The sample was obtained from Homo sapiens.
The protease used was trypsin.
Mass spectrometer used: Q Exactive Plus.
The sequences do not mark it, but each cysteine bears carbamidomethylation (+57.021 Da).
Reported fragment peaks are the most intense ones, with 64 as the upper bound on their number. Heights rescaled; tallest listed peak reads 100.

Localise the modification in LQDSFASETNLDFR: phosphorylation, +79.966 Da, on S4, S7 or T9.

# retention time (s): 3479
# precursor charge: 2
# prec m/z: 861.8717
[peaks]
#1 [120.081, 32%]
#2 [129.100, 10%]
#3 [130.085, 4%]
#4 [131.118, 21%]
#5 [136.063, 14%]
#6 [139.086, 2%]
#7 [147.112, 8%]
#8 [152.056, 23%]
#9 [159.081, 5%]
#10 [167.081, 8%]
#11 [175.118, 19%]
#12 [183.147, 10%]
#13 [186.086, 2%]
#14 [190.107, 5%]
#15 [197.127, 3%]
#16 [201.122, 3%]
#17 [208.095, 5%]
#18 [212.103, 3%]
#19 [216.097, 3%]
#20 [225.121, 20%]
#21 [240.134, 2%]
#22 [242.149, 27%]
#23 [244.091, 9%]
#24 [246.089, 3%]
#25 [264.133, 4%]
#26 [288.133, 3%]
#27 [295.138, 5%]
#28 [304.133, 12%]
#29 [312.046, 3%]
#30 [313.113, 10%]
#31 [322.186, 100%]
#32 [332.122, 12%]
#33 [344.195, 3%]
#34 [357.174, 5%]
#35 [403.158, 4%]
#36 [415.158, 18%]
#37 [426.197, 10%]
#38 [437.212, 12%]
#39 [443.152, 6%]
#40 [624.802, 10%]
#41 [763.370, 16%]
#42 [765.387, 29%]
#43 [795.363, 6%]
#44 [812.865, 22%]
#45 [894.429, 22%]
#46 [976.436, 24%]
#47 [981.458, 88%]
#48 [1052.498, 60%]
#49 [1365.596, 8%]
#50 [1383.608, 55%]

The modification is placed on S4, which gives LQDS[+79.9663]FASETNLDFR. The ions y8 at 981.458 and y9 at 1052.498 fit S4 and not S7. S4, not T9, is consistent with y6 at 765.387, y8 at 981.458 and y9 at 1052.498.

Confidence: 99%
Peak labels: 175.118 = y1, 322.186 = y2, 437.212 = y3, 765.387 = y6, 894.429 = y7, 981.458 = y8, 1052.498 = y9, 242.149 = b2, 357.174 = b3, 1383.608 = y12-H3PO4, 225.121 = b2-NH3, 426.197 = b4-H3PO4, 216.097 = int. TN, 244.091 = int. QD, 120.081 = Imm-F